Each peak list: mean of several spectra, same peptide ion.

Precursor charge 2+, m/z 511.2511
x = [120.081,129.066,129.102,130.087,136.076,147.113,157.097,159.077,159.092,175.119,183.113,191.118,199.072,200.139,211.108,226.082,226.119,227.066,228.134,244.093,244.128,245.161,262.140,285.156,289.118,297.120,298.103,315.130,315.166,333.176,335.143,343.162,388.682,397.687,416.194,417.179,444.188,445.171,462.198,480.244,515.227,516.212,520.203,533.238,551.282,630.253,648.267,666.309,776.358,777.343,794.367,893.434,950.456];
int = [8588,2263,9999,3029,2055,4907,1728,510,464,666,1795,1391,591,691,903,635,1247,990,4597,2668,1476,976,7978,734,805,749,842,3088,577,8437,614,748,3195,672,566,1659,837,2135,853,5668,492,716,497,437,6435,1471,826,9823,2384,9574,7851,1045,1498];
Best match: AGVQDAFADK
Reliability: confident, 99%
Molecular formula: C44H68N12O16 | Monoisotopic mass: 1020.4876 Da | Matched intensity: 82% | From protein: FKBP-type peptidyl-prolyl cis-trans isomerase FkpA (fkpA, P45523) | Protein positions: 81-90 | Protein's organism: Escherichia coli | Order not fixed by the main ion series: none
What each peak is:
mz,ion
147.113,y1
262.140,y2
333.176,y3
480.244,y4
551.282,y5
666.309,y6
794.367,y7
397.687,y7++
893.434,y8
950.456,y9
129.066,b2
228.134,b3
129.102,y1-H2O
130.087,y1-NH3
244.128,y2-H2O
315.166,y3-H2O
776.358,y7-H2O
777.343,y7-NH3
388.682,y7-H2O++
200.139,a3
157.097,GV internal
244.093,QD internal
285.156,GVQ internal
315.130,QDA internal
343.162,VQD internal
462.198,QDAF internal
120.081,immonium F

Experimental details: Sample species: Escherichia coli. Ion dissociation was performed by HCD.